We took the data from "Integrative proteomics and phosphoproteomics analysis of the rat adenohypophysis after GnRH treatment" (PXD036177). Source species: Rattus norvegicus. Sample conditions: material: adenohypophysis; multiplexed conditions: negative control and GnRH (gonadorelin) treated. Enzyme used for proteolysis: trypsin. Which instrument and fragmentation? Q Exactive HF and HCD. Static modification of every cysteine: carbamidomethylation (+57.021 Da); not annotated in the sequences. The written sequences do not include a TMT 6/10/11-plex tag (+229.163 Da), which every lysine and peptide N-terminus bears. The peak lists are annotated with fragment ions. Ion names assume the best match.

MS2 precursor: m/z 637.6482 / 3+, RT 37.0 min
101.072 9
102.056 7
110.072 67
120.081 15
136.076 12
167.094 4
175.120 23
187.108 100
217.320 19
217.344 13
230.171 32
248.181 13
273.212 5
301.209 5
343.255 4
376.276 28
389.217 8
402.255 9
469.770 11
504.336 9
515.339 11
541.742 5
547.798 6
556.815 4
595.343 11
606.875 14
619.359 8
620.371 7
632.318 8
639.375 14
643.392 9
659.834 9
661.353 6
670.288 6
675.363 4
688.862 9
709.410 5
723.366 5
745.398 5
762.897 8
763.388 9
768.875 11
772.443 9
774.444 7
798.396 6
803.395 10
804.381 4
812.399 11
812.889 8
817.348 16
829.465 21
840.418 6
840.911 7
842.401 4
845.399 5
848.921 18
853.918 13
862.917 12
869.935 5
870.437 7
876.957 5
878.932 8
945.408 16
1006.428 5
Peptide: no reliable match
Precursor neutral mass: 1909.923 Da